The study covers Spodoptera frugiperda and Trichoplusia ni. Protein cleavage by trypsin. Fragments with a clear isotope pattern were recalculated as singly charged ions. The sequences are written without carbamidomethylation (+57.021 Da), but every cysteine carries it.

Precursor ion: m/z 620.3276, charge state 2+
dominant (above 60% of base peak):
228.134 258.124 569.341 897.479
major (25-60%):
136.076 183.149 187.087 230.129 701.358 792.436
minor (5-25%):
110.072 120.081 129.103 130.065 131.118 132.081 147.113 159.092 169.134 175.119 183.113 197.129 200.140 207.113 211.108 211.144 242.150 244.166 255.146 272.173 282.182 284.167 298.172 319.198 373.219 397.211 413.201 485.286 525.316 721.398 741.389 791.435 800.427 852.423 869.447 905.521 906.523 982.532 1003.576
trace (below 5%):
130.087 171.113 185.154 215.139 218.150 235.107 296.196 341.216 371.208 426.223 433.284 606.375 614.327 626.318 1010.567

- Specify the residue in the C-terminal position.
  Arginine [R].

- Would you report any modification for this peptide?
  None.

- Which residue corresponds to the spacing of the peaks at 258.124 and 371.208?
  Gap: 113.084 | Match: leucine or isoleucine (L/I) | Residue mass: 113.084

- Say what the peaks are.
  175.119 -> y1, 272.173 -> y2, 373.219 -> y3, 569.341 -> y5, 741.389 -> y7, 869.447 -> y8, 982.532 -> y9, 258.124 -> b2, 371.208 -> b3, 255.146 -> y2-NH3, 852.423 -> y8-NH3, 426.223 -> y8-H2O++, 230.129 -> a2, 413.201 -> int DPVT, 159.092 -> imm W

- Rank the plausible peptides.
  AWLQGDPVTPR (confidence 0.99)

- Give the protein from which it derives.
  Coronin (SFRICE_010396, A0A2H1UZY6, Spodoptera frugiperda), residues 1323 to 1333.

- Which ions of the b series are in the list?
  b2 and b3.

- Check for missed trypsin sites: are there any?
  Missed sites: 0.

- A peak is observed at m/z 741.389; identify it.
  The peak at m/z 741.389 belongs to y7, i.e. the last 7 residues (GDPVTPR), charge 1+.